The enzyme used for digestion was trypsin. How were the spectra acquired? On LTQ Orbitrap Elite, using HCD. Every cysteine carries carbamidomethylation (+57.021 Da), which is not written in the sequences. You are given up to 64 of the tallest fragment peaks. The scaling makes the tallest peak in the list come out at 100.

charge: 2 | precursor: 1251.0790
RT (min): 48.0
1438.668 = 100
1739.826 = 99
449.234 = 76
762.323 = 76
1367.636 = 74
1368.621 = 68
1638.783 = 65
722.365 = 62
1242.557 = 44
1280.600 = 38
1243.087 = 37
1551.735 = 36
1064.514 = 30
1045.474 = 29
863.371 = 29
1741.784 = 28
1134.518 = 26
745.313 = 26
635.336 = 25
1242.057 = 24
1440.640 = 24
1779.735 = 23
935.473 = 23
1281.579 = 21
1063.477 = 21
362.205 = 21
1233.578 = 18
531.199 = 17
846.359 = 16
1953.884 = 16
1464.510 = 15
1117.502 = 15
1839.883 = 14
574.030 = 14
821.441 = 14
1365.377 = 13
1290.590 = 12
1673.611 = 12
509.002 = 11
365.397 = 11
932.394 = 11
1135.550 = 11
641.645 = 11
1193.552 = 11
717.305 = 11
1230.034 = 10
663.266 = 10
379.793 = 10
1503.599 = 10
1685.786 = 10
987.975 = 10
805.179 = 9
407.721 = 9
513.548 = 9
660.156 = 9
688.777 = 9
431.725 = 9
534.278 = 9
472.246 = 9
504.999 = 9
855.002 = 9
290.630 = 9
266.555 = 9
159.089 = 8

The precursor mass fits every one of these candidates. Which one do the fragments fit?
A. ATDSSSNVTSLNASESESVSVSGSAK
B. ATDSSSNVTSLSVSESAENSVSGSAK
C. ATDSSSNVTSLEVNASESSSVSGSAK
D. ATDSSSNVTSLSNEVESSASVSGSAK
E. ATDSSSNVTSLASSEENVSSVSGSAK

E (ATDSSSNVTSLASSEENVSSVSGSAK). The number of matched b and y ions is 13 for A, 12 for B, 13 for C, 12 for D and 20 for E.

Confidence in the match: secure
Annotated peaks: {"1438.67": "y15", "1739.83": "y18", "449.23": "y5", "762.32": "b8", "1367.64": "y14", "1638.78": "y17", "722.37": "y8", "1242.56": "precursor-NH3^2", "1280.60": "y13", "1551.74": "y16", "1064.51": "y11", "1045.47": "b11-H2O", "863.37": "b9", "1134.52": "b12", "745.31": "b8-NH3", "635.34": "y7", "1242.06": "precursor-H2O^2", "935.47": "y10", "1063.48": "b11", "362.21": "y4", "531.20": "b6-H2O", "846.36": "b9-NH3", "1953.88": "b20", "1117.50": "b12-NH3", "821.44": "y9", "1290.59": "b14-H2O", "932.39": "b10-H2O", "1193.55": "y12", "663.27": "b7"}